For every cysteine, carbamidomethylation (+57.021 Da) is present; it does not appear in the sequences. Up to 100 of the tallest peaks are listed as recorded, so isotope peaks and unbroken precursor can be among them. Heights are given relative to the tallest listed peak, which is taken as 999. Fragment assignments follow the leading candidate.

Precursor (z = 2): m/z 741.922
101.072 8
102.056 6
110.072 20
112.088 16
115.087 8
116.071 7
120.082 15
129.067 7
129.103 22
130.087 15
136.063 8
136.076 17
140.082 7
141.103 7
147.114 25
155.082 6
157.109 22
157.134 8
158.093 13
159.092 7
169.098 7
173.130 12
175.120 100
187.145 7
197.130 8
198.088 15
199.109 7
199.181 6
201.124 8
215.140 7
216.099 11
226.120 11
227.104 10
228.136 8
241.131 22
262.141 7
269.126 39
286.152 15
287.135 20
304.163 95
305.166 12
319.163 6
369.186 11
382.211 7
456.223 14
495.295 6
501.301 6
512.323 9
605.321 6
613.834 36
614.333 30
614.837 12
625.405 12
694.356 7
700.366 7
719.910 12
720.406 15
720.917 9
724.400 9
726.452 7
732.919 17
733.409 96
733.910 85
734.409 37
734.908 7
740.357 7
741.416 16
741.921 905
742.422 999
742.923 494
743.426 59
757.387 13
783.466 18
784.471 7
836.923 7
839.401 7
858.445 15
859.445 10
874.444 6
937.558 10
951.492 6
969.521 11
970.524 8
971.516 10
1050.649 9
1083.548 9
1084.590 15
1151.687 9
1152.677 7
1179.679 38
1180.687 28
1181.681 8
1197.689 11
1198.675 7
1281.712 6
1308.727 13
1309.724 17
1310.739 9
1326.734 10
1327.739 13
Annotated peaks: p 2+ isotope = 742.422, p 2+ = 741.921, p 2+ 2nd isotope = 742.923, y1 = 175.120, p-NH3 2+ = 733.409, y2 = 304.163, p-NH3 2+ isotope = 733.910, p 2+ 3rd isotope = 743.426, b2-NH3 = 269.126, b11 = 1179.679, p-NH3 2+ 2nd isotope = 734.409, b11 isotope = 1180.687, y1-H2O = 157.109, y2-NH3 = 287.135, b7 = 783.466, p-H2O 2+ = 732.919, b12 isotope = 1309.724, immonium R-NH3 = 112.088, b2 = 286.152, y8 = 858.445, y1-NH3 = 158.093, b12 = 1308.727, y12 isotope = 1327.739, y7 = 757.387, y2 isotope = 305.166, b5 = 625.405, y11 = 1197.689, y9 = 971.516, y12 = 1326.734, b9 = 937.558, y8 isotope = 859.445, b4 = 512.323, a11 = 1151.687, b12 2nd isotope = 1310.739, b10 = 1050.649, b11 2nd isotope = 1181.681, internal-LT-H2O = 197.130, y6 = 700.366, internal-LT = 215.140, b6 = 726.452, b3-NH3 = 382.211, b7 isotope = 784.471, p-NH3 2+ 3rd isotope = 734.908, internal-LT-CO = 187.145, immonium E = 102.056, b4-NH3 = 495.295, internal-GP = 155.082
Sequence: RELLLTGPGLEER
Chance of being right: 0.99
Could also be: none
Formula: C64H111N19O21; Share of listed intensity explained: 85%; Cleavages seen: 10 of 12; Measured neutral mass: 1481.829 Da

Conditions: Organism of origin: Homo sapiens. Experimental condition: method: Q Exactive, LC-MS/MS. The peptides result from digestion with trypsin. Fragmentation technique: HCD.